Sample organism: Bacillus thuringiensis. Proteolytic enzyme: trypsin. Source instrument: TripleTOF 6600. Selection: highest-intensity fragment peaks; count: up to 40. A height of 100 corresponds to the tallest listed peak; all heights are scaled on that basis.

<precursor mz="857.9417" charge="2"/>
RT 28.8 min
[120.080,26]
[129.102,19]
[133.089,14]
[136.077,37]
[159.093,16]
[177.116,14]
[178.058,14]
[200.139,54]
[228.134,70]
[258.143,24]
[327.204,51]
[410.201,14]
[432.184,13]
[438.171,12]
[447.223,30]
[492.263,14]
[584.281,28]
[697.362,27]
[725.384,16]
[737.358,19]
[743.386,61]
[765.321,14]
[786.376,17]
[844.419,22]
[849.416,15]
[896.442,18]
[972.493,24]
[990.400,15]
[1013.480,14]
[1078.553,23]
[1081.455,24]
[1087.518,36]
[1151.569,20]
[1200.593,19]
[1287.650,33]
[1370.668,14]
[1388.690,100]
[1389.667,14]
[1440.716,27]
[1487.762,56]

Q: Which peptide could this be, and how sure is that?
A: {"NIVTSLDQFLHGDQK": "99%"}

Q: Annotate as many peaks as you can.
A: y4 at 447.223; y5 at 584.281; y6 at 697.362; y7 at 844.419; y8 at 972.493; y9 at 1087.518; y10 at 1200.593; y11 at 1287.650; y12 at 1388.690; y13 at 1487.762; b2 at 228.134; b3 at 327.204; b7 at 743.386; b13 at 1440.716; y1-H2O at 129.102; y2-NH3 at 258.143; y12-H2O at 1370.668; b7-H2O at 725.384; a2 at 200.139; parent-NH3(2+) at 849.416; immonium F at 120.080

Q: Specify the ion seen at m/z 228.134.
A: The ion at m/z 228.134 is b2, corresponding to the first 2 residues (NI), charge 1+.

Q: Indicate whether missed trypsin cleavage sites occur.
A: Count: 0.

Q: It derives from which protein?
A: Pesticidal crystal protein Cry6Aa (cry6Aa, Q45757), residues 178 to 192 (shared; other genes: 1).

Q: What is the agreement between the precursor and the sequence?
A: The calculated value is m/z 857.9416, and the resulting error is +0.1 ppm.